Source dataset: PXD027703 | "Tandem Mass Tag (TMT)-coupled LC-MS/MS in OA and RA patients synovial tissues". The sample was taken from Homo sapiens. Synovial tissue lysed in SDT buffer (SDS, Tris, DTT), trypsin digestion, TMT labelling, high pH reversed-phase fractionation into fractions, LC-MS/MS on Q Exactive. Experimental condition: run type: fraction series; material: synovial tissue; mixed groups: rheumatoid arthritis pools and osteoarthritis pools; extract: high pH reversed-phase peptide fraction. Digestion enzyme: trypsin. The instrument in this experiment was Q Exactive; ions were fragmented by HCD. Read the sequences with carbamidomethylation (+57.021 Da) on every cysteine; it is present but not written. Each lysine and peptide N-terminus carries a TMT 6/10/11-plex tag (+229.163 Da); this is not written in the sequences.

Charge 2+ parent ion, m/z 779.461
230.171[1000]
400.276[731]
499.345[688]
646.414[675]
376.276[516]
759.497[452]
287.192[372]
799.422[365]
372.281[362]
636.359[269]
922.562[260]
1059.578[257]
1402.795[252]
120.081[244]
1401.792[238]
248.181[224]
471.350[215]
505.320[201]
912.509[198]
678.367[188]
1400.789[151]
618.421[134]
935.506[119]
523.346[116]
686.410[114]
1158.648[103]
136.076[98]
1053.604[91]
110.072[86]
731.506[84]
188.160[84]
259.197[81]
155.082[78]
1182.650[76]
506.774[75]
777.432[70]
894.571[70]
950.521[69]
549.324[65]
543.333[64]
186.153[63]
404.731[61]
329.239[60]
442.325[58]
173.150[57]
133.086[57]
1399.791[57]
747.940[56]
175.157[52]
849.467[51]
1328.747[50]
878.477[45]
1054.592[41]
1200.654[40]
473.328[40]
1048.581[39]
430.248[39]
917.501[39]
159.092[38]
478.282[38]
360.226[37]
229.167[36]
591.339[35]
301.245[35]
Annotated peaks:
230.171: intact tag
400.276: b2
499.345: b3
646.414: b4
376.276: y1
759.497: b5
287.192: b1
799.422: y4
372.281: a2
636.359: y3
922.562: b6
1059.578: y6
120.081: immonium F
471.350: a3
505.320: y2
912.509: y5
618.421: a4
1158.648: y7
136.076: immonium Y
1053.604: b7
731.506: a5
259.197: a1
1182.650: b8
894.571: a6
360.226: int(LVF)
Call: GLVFLYMEK
Confidence in the match: 99%
Close rivals: none found
Modifications: only the fixed ones | Intensity explained: 71% | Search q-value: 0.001 | Source protein: Prolargin (PRELP, P51888) | Precursor neutral mass: 1556.907 Da | Order not shown by the fragments: none